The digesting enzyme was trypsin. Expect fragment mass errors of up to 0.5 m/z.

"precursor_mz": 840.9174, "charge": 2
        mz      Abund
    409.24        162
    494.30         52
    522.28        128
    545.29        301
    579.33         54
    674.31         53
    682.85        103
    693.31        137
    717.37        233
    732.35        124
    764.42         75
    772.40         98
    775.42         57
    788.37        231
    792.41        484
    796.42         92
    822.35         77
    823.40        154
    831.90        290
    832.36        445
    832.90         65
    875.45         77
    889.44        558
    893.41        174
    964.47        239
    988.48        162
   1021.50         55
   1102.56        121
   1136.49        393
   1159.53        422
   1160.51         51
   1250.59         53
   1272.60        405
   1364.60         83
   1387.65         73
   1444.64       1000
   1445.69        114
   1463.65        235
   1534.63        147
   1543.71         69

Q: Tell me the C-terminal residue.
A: Lysine, symbol K.

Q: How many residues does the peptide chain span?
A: Number of residues: 17.

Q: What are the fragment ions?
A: 409.24 (b4), 494.30 (a5), 522.28 (b5), 545.29 (y5), 579.33 (b6), 682.85 (b14²⁺), 693.31 (b7), 717.37 (y7), 732.35 (b15²⁺), 764.42 (a8), 772.40 (y16²⁺), 775.42 (b8-NH3), 788.37 (y8), 792.41 (b8), 832.36 (prec-H2O²⁺), 875.45 (b9-H2O), 889.44 (y9), 893.41 (b9), 964.47 (b10), 988.48 (y10), 1021.50 (b11), 1102.56 (y11), 1136.49 (b12), 1159.53 (y12), 1160.51 (y12 M+1), 1250.59 (b13), 1272.60 (y13), 1364.60 (b14), 1387.65 (y14), 1444.64 (y15), 1463.65 (b15), 1534.63 (b16), 1543.71 (y16)

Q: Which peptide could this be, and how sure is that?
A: HVGDLGNVTAGDNNVAK
Certainty: confident, 99%

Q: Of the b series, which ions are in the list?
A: b4, b5, b6, b7, b8, b9, b10, b11, b12, b13, b14, b15 and b16.

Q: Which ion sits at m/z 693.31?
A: The ion observed at m/z 693.31 is b7. It represents the first 7 residues (HVGDLGN), charge 1+.

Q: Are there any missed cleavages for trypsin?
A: None present.